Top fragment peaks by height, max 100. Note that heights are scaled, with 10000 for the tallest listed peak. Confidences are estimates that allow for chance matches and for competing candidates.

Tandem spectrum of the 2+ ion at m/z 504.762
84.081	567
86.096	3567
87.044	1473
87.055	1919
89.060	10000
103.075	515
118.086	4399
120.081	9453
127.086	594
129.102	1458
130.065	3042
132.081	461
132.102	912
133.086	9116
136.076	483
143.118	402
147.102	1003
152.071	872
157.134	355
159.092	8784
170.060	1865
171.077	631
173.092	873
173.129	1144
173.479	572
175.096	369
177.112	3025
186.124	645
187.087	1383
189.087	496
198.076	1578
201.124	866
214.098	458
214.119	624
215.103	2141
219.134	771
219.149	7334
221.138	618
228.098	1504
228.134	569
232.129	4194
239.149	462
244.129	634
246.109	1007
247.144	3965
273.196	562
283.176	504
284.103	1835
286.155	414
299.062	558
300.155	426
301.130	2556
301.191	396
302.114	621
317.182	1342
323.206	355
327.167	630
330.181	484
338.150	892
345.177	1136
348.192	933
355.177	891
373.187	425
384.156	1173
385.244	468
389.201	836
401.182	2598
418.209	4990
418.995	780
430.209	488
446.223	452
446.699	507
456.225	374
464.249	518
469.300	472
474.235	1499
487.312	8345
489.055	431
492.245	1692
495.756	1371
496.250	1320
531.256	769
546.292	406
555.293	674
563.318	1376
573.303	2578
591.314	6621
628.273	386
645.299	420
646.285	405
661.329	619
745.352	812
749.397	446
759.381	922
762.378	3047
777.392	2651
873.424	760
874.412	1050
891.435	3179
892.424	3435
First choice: FVTSGVWNV
Reliability: very strong, 99%
PTMs: none; Chemical formula: C48H69N11O13; Calculated monoisotopic mass: 1007.5076 Da; Share of listed intensity explained: 54%; Bond coverage: 6 of 8; Protein match: Nuclear factor 1 X-type (NFIX, Q14938); Residues: 216-224; Species: Homo sapiens; Residues whose order the peaks leave open: F1-V2, S4-G5
Peak annotations: 118.086 y(1), 232.129 y(2), 418.209 y(3), 661.329 y(6), 762.378 y(7), 247.144 b(2), 348.192 b(3), 492.245 b(5), 591.314 b(6), 777.392 b(7), 891.435 b(8), 214.119 y(2)-H2O, 215.103 y(2)-NH3, 401.182 y(3)-NH3, 745.352 y(7)-NH3, 330.181 b(3)-H2O, 474.235 b(5)-H2O, 573.303 b(6)-H2O, 759.381 b(7)-H2O, 873.424 b(8)-H2O, 874.412 b(8)-NH3, 219.149 a(2), 464.249 a(5), 563.318 a(6), 749.397 a(7), 495.756 parent-H2O^2, 496.250 parent-NH3^2, 171.077 int(TS-H2O), 173.129 int(VT-CO), 189.087 int(TS), 201.124 int(VT), 228.098 int(TSG-H2O), 244.129 int(SGV), 246.109 int(TSG), 286.155 int(VW), 301.130 int(WN), 345.177 int(VTSG), 430.209 int(SGVW), 87.055 imm N, 120.081 imm F, 159.092 imm W

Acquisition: The origin of the sample is Homo sapiens. Sample conditions: run type: fraction series; strain: SK-N-MC expressing HLA-A*02:01; material: cells; health: Ewing sarcoma; treatment: interferon gamma; dose: 100 IU/mL; time: 24 h; extract: HLA class I peptides (bb7.2 immunoprecipitation); fraction: 5. The experiment did not involve protease digestion of the sample. MS/MS on Orbitrap Fusion, fragmentation by HCD.